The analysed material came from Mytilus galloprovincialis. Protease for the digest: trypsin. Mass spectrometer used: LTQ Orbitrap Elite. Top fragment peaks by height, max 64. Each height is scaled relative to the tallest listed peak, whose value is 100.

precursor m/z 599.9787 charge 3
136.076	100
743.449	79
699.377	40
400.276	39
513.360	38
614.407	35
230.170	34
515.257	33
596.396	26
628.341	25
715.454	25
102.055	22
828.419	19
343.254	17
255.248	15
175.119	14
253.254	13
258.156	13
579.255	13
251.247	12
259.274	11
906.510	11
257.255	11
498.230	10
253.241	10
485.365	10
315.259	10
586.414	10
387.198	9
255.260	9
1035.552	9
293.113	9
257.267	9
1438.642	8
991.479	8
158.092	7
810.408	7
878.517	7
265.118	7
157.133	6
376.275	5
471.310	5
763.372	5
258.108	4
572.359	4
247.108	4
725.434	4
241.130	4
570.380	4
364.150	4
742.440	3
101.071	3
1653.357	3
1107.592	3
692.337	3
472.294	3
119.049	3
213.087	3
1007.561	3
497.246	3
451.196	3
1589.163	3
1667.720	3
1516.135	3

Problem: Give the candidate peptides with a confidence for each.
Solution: [+229.1629]-LGLTEYEAIQEM[+15.9949]R
Conf.: 99%
Other possibilities: -

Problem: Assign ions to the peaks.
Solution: 101.071 -> Q immonium, 102.055 -> E immonium, 136.076 -> Y immonium, 158.092 -> y1-NH3, 175.119 -> y1, 230.170 -> intact tag, 258.108 -> internal QE, 258.156 -> y2-CH4SO, 265.118 -> internal EY-CO, 293.113 -> internal EY, 315.259 -> a1, 343.254 -> b1, 364.150 -> internal YEA, 387.198 -> y3-CH4SO, 400.276 -> b2, 451.196 -> y3, 485.365 -> a3, 513.360 -> b3, 515.257 -> y4-CH4SO, 579.255 -> y4, 586.414 -> a4, 596.396 -> b4-H2O, 614.407 -> b4, 628.341 -> y5-CH4SO, 692.337 -> y5, 699.377 -> y6-CH4SO, 715.454 -> a5, 725.434 -> b5-H2O, 743.449 -> b5, 763.372 -> y6, 828.419 -> y7-CH4SO, 878.517 -> a6, 906.510 -> b6, 991.479 -> y8-CH4SO, 1007.561 -> a7, 1035.552 -> b7, 1438.642 -> y12-NH3